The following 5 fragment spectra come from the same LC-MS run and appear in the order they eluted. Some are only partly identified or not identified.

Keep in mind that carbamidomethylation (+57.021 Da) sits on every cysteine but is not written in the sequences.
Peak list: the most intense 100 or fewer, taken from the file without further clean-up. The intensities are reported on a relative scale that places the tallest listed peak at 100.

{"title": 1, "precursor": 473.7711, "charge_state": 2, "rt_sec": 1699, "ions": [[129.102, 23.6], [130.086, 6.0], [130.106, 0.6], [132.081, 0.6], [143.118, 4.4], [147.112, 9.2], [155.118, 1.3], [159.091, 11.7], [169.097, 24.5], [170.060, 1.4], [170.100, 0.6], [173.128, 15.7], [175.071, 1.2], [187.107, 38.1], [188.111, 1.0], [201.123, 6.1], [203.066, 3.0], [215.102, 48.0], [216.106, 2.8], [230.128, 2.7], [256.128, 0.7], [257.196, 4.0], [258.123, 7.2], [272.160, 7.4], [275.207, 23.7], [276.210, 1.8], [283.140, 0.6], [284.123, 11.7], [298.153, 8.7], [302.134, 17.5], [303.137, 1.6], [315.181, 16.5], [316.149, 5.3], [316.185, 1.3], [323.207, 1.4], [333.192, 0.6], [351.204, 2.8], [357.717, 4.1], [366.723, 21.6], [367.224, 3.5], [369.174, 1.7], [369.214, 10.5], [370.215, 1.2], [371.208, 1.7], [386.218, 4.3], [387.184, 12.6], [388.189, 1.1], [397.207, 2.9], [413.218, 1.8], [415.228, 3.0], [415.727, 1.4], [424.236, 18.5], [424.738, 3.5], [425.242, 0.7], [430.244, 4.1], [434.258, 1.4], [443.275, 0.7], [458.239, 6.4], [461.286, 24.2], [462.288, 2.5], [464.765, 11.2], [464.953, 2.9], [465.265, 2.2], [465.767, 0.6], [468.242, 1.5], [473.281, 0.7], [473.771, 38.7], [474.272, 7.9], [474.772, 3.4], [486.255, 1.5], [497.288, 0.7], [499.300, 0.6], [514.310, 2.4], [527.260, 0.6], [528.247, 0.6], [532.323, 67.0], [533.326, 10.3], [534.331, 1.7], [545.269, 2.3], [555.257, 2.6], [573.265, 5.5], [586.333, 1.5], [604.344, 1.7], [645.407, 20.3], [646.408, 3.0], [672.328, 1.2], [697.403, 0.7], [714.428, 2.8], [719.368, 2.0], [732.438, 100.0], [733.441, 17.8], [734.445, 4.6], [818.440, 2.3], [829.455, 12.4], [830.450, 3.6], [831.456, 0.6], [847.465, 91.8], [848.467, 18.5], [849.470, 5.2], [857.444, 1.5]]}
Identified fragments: 147.112: y1 +K, 275.207: y2 +K, 461.286: y3 +W, 532.323: y4 +A, 645.407: y5 +I, 323.207: y5++, 732.438: y6 +S, 366.723: y6++, 847.465: y7 +D, 424.236: y7++, 215.102: b2 +VD, 302.134: b3 +S, 486.255: b5 +IA, 672.328: b6 +W, 129.102: y1-H2O, 130.086: y1-NH3, 257.196: y2-H2O, 443.275: y3-H2O, 514.310: y4-H2O, 714.428: y6-H2O, 357.717: y6-H2O++, 829.455: y7-H2O, 415.228: y7-H2O++, 284.123: b3-H2O, 397.207: b4-H2O, 468.242: b5-H2O, 187.107: a2, 464.765: parent-H2O++, 473.771: parent++, 173.128: int(SI-CO), 175.071: int(DS-CO), 201.123: int(SI), 203.066: int(DS), 230.128: int(AW-CO), 258.123: int(AW), 272.160: int(SIA), 315.181: int(WK), 316.149: int(DSI), 371.208: int(IAW), 386.218: int(AWK), 387.184: int(DSIA), 458.239: int(SIAW), 499.300: int(IAWK), 159.091: imm(W), 130.106: y1-H2O 13C, 188.111: a2 13C, 216.106: b2 13C, 276.210: y2 13C, 303.137: b3 13C, 316.185: int(WK) 13C, 367.224: y6++ 13C, 388.189: int(DSIA) 13C, 415.727: y7-H2O++ 13C, 424.738: y7++ 13C, 425.242: y7++ 13C2, 462.288: y3 13C, 465.265: parent-H2O++ 13C, 465.767: parent-H2O++ 13C2, 474.272: parent++ 13C, 474.772: parent++ 13C2, 533.326: y4 13C, 534.331: y4 13C2, 646.408: y5 13C, 733.441: y6 13C, 734.445: y6 13C2, 848.467: y7 13C, 849.470: y7 13C2
Best match: VDSIAWKK
Chance of being right: 0.99
Neutral mass: 945.528 Da

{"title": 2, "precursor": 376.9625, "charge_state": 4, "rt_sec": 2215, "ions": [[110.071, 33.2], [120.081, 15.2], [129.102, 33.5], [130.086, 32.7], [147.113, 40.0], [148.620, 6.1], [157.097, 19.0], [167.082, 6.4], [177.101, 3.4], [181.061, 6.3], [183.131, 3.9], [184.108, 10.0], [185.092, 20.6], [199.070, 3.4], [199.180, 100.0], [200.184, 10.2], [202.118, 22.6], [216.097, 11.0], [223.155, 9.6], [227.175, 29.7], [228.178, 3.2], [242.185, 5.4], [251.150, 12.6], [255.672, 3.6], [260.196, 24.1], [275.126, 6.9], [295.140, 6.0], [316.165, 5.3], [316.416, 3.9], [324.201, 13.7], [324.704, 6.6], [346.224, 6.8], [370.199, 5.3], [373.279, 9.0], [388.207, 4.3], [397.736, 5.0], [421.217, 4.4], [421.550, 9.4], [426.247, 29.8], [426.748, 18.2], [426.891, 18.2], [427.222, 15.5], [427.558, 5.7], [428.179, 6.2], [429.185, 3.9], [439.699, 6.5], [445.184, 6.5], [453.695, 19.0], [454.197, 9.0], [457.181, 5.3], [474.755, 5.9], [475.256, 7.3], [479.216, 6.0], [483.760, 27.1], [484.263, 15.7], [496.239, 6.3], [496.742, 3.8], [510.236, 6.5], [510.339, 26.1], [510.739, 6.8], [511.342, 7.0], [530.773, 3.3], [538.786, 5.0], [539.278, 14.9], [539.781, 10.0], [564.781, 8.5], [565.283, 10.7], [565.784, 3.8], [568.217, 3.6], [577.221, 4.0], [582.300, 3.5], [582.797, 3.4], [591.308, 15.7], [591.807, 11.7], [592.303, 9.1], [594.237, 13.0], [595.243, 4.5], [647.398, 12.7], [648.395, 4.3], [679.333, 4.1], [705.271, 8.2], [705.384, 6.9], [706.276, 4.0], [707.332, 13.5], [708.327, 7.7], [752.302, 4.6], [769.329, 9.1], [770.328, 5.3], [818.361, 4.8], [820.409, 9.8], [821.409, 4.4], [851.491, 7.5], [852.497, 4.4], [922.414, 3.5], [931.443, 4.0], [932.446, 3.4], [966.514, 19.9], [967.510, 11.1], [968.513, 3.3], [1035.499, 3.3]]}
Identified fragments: 147.113: y1 +K, 260.196: y2 +L, 373.279: y3 +I, 510.339: y4 +H, 255.672: y4++, 647.398: y5 +H, 324.201: y5++, 397.736: y6++ +F, 851.491: y7 +G, 426.247: y7++, 966.514: y8 +N[Deamidated], 483.760: y8++, 591.308: y10++ +SQ, 426.891: y11+++ +P, 227.175: b2 +LL, 129.102: y1-H2O, 130.086: y1-NH3, 242.185: y2-H2O, 539.278: y9-NH3++, 582.300: y10-H2O++, 199.180: a2, 157.097: int(PS-CO), 167.082: int(PS-H2O), 185.092: int(PS), 216.097: int(SQ), 223.155: int(HI-CO), 251.150: int(HI), 275.126: int(HH), 388.207: int(HHI), 428.179: int(PSQN[Deamidated]), 457.181: int(N[Deamidated]GFH), 479.216: int(GFHH), 110.071: imm(H), 120.081: imm(F), 200.184: a2 13C, 228.178: b2 13C, 324.704: y5++ 13C, 426.748: y7++ 13C, 427.222: y11+++ 13C, 427.558: y11+++ 13C2, 484.263: y8++ 13C, 511.342: y4 13C, 539.781: y9-NH3++ 13C, 582.797: y10-H2O++ 13C, 591.807: y10++ 13C, 852.497: y7 13C, 967.510: y8 13C, 968.513: y8 13C2
Best match: LLPSQN[Deamidated]GFHHILK
Chance of being right: 0.99
Neutral mass: 1503.821 Da

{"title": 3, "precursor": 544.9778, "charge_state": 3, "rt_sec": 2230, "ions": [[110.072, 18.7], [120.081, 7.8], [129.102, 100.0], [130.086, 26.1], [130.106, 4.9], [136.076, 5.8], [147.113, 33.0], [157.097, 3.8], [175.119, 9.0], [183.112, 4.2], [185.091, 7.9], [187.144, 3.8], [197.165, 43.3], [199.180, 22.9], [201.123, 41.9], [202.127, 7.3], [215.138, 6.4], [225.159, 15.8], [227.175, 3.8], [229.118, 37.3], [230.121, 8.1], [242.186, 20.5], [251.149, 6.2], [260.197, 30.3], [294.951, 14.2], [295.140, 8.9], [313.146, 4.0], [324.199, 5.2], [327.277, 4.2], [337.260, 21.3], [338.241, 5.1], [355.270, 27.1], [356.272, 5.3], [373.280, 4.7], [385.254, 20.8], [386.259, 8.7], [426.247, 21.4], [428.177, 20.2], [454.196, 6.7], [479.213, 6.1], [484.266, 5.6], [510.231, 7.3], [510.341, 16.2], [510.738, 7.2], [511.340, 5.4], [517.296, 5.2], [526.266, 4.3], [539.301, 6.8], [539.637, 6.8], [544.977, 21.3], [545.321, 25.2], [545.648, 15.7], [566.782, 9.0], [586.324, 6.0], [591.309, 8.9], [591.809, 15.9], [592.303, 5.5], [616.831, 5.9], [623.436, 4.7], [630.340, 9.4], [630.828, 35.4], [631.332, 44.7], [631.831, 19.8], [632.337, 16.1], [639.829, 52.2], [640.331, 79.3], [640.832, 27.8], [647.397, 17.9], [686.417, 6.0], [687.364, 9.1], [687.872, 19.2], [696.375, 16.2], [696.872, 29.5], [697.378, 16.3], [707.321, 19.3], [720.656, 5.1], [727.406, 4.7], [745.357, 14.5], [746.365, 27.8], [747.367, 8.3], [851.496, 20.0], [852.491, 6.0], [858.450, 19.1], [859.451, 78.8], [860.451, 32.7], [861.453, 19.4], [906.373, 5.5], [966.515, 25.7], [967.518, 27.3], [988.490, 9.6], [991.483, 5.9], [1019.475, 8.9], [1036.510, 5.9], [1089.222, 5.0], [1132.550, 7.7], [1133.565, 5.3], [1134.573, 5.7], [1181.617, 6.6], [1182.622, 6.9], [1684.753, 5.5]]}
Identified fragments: 147.113: y1 +K, 260.197: y2 +L, 373.280: y3 +I, 187.144: y3++, 510.341: y4 +H, 647.397: y5 +H, 324.199: y5++, 851.496: y7 +GF, 426.247: y7++, 966.515: y8 +N[Deamidated], 1181.617: y10 +SQ, 591.309: y10++, 639.829: y11++ +P, 696.375: y12++ +L, 242.186: b2 +KL, 355.270: b3 +L, 630.828: b11++, 687.364: b12++ +I, 129.102: y1-H2O, 130.086: y1-NH3, 225.159: b2-NH3, 337.260: b3-H2O, 338.241: b3-NH3, 327.277: a3, 539.301: parent-NH3+++, 544.977: parent+++, 428.177: int(PSQN[Deamidated]), 479.213: int(GFHH), 110.072: imm(H), 120.081: imm(F), 130.106: y1-H2O 13C, 356.272: b3 13C, 511.340: y4 13C, 539.637: parent-NH3+++ 13C, 631.332: b11++ 13C, 631.831: b11++ 13C2, 632.337: b11++ 13C3, 640.331: y11++ 13C, 640.832: y11++ 13C2, 852.491: y7 13C, 967.518: y8 13C, 1182.622: y10 13C
Best match: KLLPSQN[Deamidated]GFHHILK
Chance of being right: 0.99
Neutral mass: 1631.912 Da

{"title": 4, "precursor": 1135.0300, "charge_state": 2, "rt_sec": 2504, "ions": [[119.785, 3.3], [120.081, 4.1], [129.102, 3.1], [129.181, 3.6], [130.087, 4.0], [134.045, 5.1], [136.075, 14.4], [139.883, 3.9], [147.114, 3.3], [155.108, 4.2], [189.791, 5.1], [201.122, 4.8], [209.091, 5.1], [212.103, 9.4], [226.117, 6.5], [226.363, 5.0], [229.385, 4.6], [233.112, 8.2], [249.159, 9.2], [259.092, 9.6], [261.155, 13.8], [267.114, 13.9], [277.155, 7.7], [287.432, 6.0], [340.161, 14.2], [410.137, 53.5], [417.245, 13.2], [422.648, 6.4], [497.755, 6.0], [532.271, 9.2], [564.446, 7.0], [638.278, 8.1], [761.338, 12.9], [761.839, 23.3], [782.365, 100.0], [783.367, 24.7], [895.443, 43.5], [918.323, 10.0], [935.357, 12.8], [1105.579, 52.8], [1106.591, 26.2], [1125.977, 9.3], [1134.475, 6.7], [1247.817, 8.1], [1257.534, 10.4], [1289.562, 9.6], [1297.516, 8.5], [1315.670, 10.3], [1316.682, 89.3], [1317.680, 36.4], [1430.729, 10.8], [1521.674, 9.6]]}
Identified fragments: 147.114: y1 +K, 261.155: y2 +N, 417.245: y4 +GV, 532.271: y5 +D, 782.365: y7 +SY, 895.443: y8 +I, 1105.579: y10 +PI, 1316.682: y12 +PN, 1430.729: y13 +N, 410.137: b3 +MYD, 129.102: y1-H2O, 130.087: y1-NH3, 935.357: b8-NH3, 267.114: a2, 201.122: int(IS), 212.103: int(NP), 136.075: imm(Y), 783.367: y7 13C, 1106.591: y10 13C, 1317.680: y12 13C
Best match: MYDLNSNNPNPIISYDGVNK as its M+1 isotope
Chance of being right: 0.75
Next best: MYDLN[Deamidated]SNNPNPIISYDGVNK - 0.05; MYDLNSN[Deamidated]NPNPIISYDGVNK - 0.05
Neutral mass: 2268.045 Da (M+1 peak)

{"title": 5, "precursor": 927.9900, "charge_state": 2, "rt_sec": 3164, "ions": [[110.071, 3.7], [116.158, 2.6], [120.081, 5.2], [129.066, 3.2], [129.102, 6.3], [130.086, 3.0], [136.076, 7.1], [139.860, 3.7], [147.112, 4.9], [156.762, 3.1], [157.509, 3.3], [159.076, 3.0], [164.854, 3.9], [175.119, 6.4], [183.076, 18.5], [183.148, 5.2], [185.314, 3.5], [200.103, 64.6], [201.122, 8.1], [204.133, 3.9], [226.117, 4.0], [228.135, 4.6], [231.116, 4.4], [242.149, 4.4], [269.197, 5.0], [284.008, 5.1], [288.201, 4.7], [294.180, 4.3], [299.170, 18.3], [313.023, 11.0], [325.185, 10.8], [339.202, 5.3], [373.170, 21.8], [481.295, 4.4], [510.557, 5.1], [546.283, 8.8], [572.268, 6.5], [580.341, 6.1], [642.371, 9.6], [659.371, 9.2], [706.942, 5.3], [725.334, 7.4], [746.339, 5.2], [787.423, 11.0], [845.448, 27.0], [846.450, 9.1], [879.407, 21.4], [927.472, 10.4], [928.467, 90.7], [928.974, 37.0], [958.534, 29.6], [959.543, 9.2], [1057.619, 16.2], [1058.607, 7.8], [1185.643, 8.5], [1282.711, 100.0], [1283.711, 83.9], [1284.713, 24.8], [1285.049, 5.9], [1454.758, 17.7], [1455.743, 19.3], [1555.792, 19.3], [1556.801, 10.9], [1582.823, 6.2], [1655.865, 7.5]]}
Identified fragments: 175.119: y1 +R, 288.201: y2 +I, 546.283: y4 +EE, 659.371: y5 +L, 845.448: y6 +W, 958.534: y7 +L, 1057.619: y8 +V, 1185.643: y10 +GA, 1282.711: y11 +P, 1454.758: y13 +GD, 1555.792: y14 +T, 200.103: b2 +AQ, 299.170: b3 +V, 572.268: b6 +TGD, 183.076: b2-NH3, 879.407: b10-NH3, 129.066: int(GA), 159.076: int(TG), 201.122: int(VT), 226.117: int(PGA), 228.135: int(QV), 325.185: int(PGAV), 373.170: int(VTGD), 846.450: y6 13C, 959.543: y7 13C, 1283.711: y11 13C, 1284.713: y11 13C2, 1556.801: y14 13C
Best match: AQVTGDPGAVLWLEEIR as its M+1 isotope
Chance of being right: 0.90
Neutral mass: 1853.965 Da (M+1 peak)

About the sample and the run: The sample originates from Homo sapiens. Enzymatic digestion was performed using trypsin. Acquired with HCD fragmentation.